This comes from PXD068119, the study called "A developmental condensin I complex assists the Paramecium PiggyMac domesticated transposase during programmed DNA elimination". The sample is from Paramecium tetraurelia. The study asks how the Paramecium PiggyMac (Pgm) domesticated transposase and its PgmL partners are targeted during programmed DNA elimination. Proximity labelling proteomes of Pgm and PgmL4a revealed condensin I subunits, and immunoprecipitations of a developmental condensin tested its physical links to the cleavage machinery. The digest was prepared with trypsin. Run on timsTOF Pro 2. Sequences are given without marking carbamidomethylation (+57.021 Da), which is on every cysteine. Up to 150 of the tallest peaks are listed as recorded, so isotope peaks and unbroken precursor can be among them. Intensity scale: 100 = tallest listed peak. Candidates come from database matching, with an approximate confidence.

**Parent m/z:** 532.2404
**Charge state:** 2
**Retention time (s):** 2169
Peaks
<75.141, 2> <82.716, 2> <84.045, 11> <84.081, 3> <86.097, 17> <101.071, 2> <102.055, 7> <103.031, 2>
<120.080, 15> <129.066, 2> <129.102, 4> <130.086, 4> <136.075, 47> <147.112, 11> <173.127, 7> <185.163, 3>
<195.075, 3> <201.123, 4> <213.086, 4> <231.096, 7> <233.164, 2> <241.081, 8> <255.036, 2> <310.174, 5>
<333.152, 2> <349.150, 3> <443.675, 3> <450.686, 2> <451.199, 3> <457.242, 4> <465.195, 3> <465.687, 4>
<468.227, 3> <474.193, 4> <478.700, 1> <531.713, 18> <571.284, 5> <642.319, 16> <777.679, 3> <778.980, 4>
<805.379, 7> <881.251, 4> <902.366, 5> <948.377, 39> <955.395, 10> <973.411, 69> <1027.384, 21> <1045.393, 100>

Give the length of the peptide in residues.
Peptide length = 8 residues.

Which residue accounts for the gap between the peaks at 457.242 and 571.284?
The difference is 114.042, which corresponds to asparagine (N), residue mass 114.043.

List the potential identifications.
1. EEYANFYK (prob. 99%)

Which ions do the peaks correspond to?
- Y immonium, 136.08
- y5, 642.32
- F immonium, 120.08
- E-H2O immonium, 84.05
- y1, 147.11
- b2-H2O, 241.08
- a2, 231.10
- a1, 102.06
- y6, 805.38
- y4, 571.28
- y2, 310.17
- y1-NH3, 130.09
- y1-H2O, 129.10
- y3, 457.24
- K-NH3 immonium, 84.08
- int(YAN), 349.15
- int(ANF), 333.15

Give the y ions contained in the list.
y1, y2, y3, y4, y5 and y6.

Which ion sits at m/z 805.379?
The annotation at m/z 805.379 is y6, which stands for the last 6 residues (YANFYK), charge 1+.

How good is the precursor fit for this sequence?
Theoretical m/z = 532.2402, thus error = +0.4 ppm.